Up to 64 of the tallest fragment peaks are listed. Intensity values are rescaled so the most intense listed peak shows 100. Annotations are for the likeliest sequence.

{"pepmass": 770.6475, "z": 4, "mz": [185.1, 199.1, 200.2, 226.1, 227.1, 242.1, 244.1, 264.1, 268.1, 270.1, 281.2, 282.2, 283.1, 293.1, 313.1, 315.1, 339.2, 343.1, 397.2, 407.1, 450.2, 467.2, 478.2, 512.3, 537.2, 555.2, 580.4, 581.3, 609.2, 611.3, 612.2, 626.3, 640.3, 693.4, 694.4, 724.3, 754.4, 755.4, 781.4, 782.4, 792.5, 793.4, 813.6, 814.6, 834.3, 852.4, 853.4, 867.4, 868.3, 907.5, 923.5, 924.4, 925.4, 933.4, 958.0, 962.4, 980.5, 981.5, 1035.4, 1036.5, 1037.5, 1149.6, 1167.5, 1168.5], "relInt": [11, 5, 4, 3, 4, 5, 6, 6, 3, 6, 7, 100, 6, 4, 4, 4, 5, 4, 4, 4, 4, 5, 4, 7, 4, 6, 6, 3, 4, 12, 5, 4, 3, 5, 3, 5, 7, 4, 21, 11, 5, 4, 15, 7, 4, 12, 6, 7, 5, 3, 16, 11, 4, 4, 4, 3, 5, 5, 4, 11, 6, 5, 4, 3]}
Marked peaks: y1 at 185.1, y2 at 282.2, y3 at 397.2, y3^2 at 199.1, y4 at 512.3, y5 at 611.3, y6 at 724.3, y7 at 781.4, y8 at 852.4, y9 at 923.5, y10 at 1036.5, y11 at 1167.5, b6 at 555.2, b7 at 626.3, b8 at 754.4, b9 at 867.4, b10 at 980.5, y2-H2O at 264.1, y11-H2O at 1149.6, b3-H2O at 270.1, b6-H2O at 537.2, y5+i at 612.2, b8+i at 755.4, y7+i at 782.4, y8+i at 853.4, b9+i at 868.3, y9+i at 924.4, y10+i at 1037.5
Suggested sequence: ASEPGLAQLLVDQIYENAMIAAGLVDDPR[+10.0083], probability 99%
Modified residues: a heavy SILAC label on R29 | Monoisotopic mass: 3078.5571 Da | Error: +1.2 ppm | Matched intensity: 64% | From protein: Heat shock protein 75 kDa, mitochondrial (TRAP1, Q12931) | Location: 659-687 | Protein's organism: Homo sapiens | Precursor neutral mass: 3078.561 Da | Residues the ladder does not order: A1-L6, V11-A18

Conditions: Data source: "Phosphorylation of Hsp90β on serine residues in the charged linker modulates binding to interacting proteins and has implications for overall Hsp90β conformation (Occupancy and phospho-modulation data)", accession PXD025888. The biological source of the sample is Homo sapiens. MS used: Orbitrap Fusion. Expect fragment mass errors of up to 0.5 m/z.